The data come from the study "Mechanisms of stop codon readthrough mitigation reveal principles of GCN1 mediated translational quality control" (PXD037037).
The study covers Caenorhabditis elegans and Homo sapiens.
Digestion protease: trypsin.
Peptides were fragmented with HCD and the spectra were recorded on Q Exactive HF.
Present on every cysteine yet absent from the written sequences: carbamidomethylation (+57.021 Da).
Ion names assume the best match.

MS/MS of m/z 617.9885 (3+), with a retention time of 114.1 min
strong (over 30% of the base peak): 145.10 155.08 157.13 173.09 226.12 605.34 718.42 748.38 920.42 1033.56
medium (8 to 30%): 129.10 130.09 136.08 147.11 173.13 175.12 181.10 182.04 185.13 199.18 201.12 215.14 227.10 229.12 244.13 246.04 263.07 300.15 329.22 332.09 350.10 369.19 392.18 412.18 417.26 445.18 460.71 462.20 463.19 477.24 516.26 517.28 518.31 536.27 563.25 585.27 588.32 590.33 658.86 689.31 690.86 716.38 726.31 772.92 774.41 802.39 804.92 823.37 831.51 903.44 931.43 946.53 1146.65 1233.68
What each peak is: 147.11 [y1]; 417.26 [y3]; 518.31 [y4]; 605.34 [y5]; 718.42 [y6]; 831.51 [y7]; 946.53 [y8]; 1033.56 [y9]; 517.28 [y9++]; 1146.65 [y10]; 1233.68 [y11]; 690.86 [y12++]; 748.38 [y13++]; 804.92 [y14++]; 173.09 [b2]; 244.13 [b3]; 129.10 [y1-H2O]; 130.09 [y1-NH3]; 658.86 [y12-CH4SO++]; 716.38 [y13-CH4SO++]; 772.92 [y14-CH4SO++]; 155.08 [b2-H2O]; 226.12 [b3-H2O]; 145.10 [a2]; 157.13 [internal AI-CO]; 173.13 [internal SL-CO]; 185.13 [internal AI]; 201.12 [internal SL]; 229.12 [internal ID]; 263.07 [internal DM(ox)]; 300.15 [internal AID]; 332.09 [internal DM(ox)S-H2O]; 350.10 [internal DM(ox)S]; 463.19 [internal IDM(ox)S]
Best hit: ATAIDM(ox)SLSDIISTNRK (0.99)
Monoisotopic mass: 1850.9408 Da
Precursor error: +1.6 ppm
Intensity explained: 68%
Cleavages seen: 14 of 16
Species: Caenorhabditis elegans
Observed mass: 1850.944 Da
Order not shown by the fragments: A1-T2, N15-R16